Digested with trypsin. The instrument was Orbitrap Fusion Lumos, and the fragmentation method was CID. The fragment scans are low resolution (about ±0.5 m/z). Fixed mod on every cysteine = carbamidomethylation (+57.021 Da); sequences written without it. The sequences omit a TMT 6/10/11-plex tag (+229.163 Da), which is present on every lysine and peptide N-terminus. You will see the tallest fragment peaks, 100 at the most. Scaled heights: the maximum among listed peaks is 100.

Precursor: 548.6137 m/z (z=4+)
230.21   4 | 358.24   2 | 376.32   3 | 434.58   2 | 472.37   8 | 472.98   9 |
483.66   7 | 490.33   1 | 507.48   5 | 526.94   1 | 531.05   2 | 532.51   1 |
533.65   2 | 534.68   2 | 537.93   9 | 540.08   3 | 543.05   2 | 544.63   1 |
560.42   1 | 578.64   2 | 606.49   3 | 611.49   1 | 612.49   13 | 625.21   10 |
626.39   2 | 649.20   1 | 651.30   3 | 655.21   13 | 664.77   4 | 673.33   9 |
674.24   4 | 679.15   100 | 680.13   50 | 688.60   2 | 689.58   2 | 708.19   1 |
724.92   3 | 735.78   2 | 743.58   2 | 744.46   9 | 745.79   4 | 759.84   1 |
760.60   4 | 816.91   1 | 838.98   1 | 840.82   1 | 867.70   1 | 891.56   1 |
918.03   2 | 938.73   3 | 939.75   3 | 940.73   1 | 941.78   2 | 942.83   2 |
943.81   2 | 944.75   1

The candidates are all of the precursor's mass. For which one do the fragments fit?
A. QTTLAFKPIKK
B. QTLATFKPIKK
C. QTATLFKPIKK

Select A (QTTLAFKPIKK).

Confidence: confident, 99%
Interpreted peaks: 376.32 [y1] | 472.37 [y4^2] | 578.64 [y9^3] | 612.49 [y10^3] | 625.21 [b7^2] | 651.30 [y5^2] | 655.21 [b4-H2O] | 673.33 [b4 or b8^2] | 744.46 [b5] | 943.81 [y4] | 944.75 [y4+i]